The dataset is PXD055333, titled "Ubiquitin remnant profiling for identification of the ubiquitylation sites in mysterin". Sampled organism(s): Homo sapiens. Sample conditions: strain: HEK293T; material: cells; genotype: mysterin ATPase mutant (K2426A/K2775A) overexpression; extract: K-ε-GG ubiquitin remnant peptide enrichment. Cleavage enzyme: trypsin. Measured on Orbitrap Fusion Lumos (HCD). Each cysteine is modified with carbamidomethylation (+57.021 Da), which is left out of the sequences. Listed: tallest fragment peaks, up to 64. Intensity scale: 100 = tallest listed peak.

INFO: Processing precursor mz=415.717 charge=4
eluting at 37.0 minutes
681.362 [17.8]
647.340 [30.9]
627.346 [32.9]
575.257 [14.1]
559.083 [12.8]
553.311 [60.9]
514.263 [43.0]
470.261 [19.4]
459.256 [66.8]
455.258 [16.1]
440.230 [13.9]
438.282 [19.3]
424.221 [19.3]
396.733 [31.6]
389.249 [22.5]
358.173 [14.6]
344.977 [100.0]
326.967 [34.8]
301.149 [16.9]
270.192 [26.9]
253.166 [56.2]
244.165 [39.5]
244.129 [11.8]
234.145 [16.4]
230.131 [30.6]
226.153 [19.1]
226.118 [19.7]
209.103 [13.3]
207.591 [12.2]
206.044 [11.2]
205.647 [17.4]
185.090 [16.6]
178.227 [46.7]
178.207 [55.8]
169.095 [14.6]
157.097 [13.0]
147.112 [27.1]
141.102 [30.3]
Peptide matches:
#1 IRPADQYK[GG]DPQSK: 99%
Modified residues: a diglycine remnant of ubiquitin on K8; Molecular formula: C71H114N22O24; Share of listed intensity explained: 30%; Protein match: Unconventional myosin-VI (MYO6, Q9UM54); Protein positions: 1185-1197; Measured neutral mass: 1658.839 Da; Stretches of unproven order: I1-R2, P3-A4, Y7-D9, P10-Q11
Fragment annotation: 147.112 y1; 230.131 y4(2+); 234.145 y2; 253.166 b2-NH3; 270.192 b2; 438.282 b4; 459.256 y4; 553.311 b5; 681.362 b6